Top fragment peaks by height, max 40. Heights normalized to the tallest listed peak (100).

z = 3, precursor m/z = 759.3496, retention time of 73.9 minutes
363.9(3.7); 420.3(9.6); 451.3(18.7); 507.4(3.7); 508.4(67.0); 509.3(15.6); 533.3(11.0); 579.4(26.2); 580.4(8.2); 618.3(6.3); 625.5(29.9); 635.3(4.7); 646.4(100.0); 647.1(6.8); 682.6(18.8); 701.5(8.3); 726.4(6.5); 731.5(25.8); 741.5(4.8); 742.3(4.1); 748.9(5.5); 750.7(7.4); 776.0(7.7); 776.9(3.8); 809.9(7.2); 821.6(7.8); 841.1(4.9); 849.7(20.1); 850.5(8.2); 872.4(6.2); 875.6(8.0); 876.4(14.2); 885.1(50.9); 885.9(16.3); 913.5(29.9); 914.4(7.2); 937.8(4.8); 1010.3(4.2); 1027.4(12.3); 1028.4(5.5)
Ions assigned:
451.3	y1 +K(+304.21)
508.4	y2 +G
579.4	y3 +A
726.4	y4 +F
363.9	y4++
875.6	y5 +C(+45.99)
625.5	y8++ +PNY
682.6	y9++ +N
821.6	y11++ +DY
937.8	y13++ +MT
635.3	b6
1027.4	b9 +DYN
701.5	b12++ +PNY
776.0	b13++ +C(+45.99)
849.7	b14++ +F
885.1	b15++ +A
913.5	b16++ or b8
509.3	y2 isotope
580.4	y3 isotope
1028.4	b9 isotope
Top candidate: TSTIMTDYNPNYC(+45.99)FAGK(+304.21) 99%
Modifications: methylthio (MMTS) blocking on C13 and a TMTpro tag on K17; Elemental formula: C93[13C]7H151N21[15N]2O31S3; Matched intensity: 58%; Protein match: ALK tyrosine kinase receptor (ALK, Q9UM73); Precursor neutral mass: 2275.027 Da; Residues the ladder does not order: T1-I4, M5-T6, D7-Y8, P10-Y12

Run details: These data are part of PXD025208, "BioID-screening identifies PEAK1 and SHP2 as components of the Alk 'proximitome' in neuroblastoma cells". Material from Homo sapiens was analysed. Streptavidin pull-down of biotinylated proteins, on-bead LysC/trypsin digestion, TMTpro 16-plex labelling, high-pH reversed-phase fractionation into 5 fractions; nanoLC C18 on Orbitrap Fusion Lumos, SPS-MS3 reporter quantitation. Recorded for this sample: strain: neuroblastoma cell line expressing inducible ALK-BirA*; material: cells; extract: streptavidin pull-down of biotinylated proteins. The proteins underwent trypsin digestion. Instrument used: Orbitrap Fusion Lumos. Fragmentation used: CID. The fragment scans are low resolution (about ±0.5 m/z).